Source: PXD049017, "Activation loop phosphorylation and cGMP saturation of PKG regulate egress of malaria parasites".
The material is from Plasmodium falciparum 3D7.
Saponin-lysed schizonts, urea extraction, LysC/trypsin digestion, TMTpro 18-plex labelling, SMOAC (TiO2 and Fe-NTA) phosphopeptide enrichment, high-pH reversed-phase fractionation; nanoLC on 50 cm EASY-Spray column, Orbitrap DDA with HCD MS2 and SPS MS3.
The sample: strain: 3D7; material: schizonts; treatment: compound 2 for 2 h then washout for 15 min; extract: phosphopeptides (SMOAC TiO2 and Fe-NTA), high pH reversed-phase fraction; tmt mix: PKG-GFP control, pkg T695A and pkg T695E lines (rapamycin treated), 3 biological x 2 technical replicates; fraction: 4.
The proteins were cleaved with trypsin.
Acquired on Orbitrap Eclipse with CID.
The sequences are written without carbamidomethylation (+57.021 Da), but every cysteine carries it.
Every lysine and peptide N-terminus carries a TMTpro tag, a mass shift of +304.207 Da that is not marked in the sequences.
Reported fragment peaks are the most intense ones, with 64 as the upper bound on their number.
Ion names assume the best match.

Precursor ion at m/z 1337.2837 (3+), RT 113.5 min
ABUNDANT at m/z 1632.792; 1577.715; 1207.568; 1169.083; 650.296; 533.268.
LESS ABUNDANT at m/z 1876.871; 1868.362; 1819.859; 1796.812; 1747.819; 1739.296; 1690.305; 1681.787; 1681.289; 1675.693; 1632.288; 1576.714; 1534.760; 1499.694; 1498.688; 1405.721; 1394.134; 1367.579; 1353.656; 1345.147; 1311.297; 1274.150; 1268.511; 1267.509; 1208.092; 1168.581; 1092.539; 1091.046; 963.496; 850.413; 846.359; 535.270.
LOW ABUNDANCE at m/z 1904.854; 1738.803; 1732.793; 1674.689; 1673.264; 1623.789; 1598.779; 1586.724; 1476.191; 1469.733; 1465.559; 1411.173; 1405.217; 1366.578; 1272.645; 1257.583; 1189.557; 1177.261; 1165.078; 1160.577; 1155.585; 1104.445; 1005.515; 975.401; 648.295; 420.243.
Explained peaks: b1 at 420.243, y5 at 533.268, b2 at 535.270, y6 at 648.295, b3 at 650.296, y8-H3PO4 at 846.359, b5 at 850.413, b6 at 963.496, y9-H3PO4 at 975.401, b7 at 1092.539, y10-H3PO4 at 1104.445, b15^2+ at 1168.581, b15^2+ isotope at 1169.083, b8-H2O at 1189.557, b8 at 1207.568, y11-H3PO4 at 1267.509, y11-H3PO4 isotope at 1268.511, y12-H3PO4 at 1366.578, b10 at 1498.688, b10 isotope at 1499.694, y14-H3PO4 at 1576.714, y14-H3PO4 isotope at 1577.715, b23-H3PO4^2+ at 1632.792, b23-NH3^2+ at 1673.264, y14 at 1674.689, b23^2+ at 1681.787, b24-H3PO4^2+ at 1690.305, b12 at 1732.793, b24^2+ at 1739.296
First choice: DDDSLLEDQYSFGNKPIVYEEES(ph)DAGETR [99%]
PTMs: phosphorylation on S23 | Molecular formula: C157[13C]14H260N37[15N]4O67P | Theoretical neutral mass: 4008.8287 Da | Error: +0.1 ppm | Intensity explained: 61% | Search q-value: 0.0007 | Source protein: Plasmodium RESA N-terminal domain-containing protein (PF3D7_1476300, Q8IK74) | Position in protein: 520-548 | Organism: Plasmodium falciparum | Observed mass: 4008.829 Da | Order not fixed by the main ion series: S4-L5, Q9-Y10, S11-F12, G13-K15, P16-S23, A25-R29